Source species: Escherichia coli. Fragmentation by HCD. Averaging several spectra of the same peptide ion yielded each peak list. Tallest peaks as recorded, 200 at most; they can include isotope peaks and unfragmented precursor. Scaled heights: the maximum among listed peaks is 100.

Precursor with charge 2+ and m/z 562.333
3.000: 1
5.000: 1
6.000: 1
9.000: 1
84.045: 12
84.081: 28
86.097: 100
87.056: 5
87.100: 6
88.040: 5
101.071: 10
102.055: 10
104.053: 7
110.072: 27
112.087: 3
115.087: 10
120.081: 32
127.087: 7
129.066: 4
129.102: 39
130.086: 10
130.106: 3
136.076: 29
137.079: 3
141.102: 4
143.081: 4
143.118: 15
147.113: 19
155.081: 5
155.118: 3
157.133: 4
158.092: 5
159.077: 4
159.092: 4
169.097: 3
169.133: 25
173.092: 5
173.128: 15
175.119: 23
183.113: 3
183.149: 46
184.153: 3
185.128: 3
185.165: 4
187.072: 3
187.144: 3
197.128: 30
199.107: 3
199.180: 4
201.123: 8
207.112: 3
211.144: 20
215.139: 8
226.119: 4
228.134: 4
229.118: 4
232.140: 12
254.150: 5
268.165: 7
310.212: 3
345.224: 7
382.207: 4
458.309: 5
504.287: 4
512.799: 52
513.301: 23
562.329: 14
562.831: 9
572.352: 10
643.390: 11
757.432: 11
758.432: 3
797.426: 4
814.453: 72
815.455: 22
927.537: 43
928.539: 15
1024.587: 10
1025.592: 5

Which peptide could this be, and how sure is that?
  VPLGNANLIGR - 0.99

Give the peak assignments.
y1	175.119
y2	232.140
y3	345.224
y4	458.309
y5	572.352
y6	643.390
y7	757.432
y8	814.453
y9	927.537
y10	1024.587
y10^2+	512.799
b2	197.128
b3	310.212
y1-NH3	158.092
y8-NH3	797.426
y10-NH3^2+	504.287
a2	169.133
prec^2+	562.329
internal PL-CO	183.149
internal PL	211.144
internal NL	228.134
internal PLG	268.165
internal PLGN	382.207
imm. L/I	86.097
imm. N	87.056
imm. R-NH3	112.087
imm. L/I isotope	87.100
internal PL-CO isotope	184.153
y10^2+ isotope	513.301
prec^2+ isotope	562.831
y7 isotope	758.432
y8 isotope	815.455
y9 isotope	928.539
y10 isotope	1025.592

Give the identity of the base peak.
m/z 86.097 is labelled imm. L/I, which refers to the immonium ion of leucine or isoleucine.

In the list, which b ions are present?
b2 and b3.